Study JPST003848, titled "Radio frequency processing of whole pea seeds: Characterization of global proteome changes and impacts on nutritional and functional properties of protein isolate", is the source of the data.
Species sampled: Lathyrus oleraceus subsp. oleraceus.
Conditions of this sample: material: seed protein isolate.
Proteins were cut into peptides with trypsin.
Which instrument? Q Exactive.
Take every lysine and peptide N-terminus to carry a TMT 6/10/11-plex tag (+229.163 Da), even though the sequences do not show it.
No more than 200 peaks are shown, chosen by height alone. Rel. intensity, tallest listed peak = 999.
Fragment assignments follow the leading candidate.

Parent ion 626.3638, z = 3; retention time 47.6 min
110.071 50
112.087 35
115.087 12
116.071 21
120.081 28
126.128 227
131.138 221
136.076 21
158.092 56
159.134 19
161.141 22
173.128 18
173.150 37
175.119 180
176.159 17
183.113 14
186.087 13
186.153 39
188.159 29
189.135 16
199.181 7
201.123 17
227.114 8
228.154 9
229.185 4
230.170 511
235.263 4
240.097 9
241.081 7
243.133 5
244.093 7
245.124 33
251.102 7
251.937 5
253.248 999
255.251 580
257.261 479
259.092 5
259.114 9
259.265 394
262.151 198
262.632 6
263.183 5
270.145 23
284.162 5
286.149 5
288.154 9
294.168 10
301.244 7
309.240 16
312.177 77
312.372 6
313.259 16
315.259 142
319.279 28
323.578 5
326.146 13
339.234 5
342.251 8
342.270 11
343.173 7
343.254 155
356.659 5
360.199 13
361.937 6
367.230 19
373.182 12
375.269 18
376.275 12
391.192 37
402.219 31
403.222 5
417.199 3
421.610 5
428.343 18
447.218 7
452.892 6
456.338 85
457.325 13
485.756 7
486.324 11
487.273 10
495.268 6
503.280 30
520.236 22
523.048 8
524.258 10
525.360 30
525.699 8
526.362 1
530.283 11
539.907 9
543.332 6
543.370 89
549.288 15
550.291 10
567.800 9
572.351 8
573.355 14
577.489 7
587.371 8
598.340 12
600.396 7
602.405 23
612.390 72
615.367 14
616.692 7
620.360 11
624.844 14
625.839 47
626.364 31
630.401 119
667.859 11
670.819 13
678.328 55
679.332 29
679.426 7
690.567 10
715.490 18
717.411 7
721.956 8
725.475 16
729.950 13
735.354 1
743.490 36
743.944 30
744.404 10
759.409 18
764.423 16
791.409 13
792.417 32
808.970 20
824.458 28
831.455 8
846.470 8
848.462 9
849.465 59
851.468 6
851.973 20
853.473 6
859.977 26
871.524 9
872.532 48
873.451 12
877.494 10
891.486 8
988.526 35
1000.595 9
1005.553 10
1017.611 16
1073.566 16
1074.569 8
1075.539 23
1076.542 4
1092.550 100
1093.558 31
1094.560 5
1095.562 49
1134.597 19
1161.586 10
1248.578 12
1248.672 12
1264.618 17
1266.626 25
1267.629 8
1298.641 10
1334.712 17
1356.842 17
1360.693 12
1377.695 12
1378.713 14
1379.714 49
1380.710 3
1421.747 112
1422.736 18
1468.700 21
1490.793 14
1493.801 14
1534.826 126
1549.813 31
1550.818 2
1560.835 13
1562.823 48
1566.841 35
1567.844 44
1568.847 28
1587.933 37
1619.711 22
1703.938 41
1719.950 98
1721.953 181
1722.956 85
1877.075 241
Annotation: intact tag = 230.170 | prec = 1877.075 | reporter ion = 126.128 | reporter ion = 131.138 | y2 = 262.151 | y1 = 175.119 | b1 = 343.254 | a1 = 315.259 | y11 = 1534.826 | b4 = 630.401 | y10 = 1421.747 | b3 = 543.370 | b2 = 456.338 | b4-H2O = 612.390 | y1-NH3 = 158.092 | b6 = 872.532 | y3 = 391.192 | b5 = 743.490 | imm(R-NH3) = 112.087 | y6-NH3 = 988.526 | y2-NH3 = 245.124 | prec^3 = 626.364 | b9^2 = 743.944 | b3-H2O = 525.360 | y6^2 = 503.280 | a4 = 602.405 | internal ISS-H2O = 270.145 | y4 = 520.236 | b11^2 = 851.973 | y7 = 1134.597 | a5 = 715.490 | y11-NH3^2 = 759.409 | a2 = 428.343 | y9 = 1334.712 | b5-H2O = 725.475 | internal EQK = 615.367 | y3-H2O = 373.182 | y9^2 = 667.859 | prec-H2O^3 = 620.360 | internal EQKE = 744.404 | y6 = 1005.553 | y5 = 877.494 | internal ISS = 288.154 | b7 = 1000.595 | y7^2 = 567.800 | b8^2 = 679.426 | internal SSIE = 417.199 | b3-H2O M+1 = 526.362
Assignment: IISSIEQKEESR [0.99]
Chemical formula: C75[13C]8H143N19[15N]2O27; Monoisotopic mass: 1876.0671 Da; Cleavages seen: 11 of 11; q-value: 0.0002; Order not shown by the fragments: none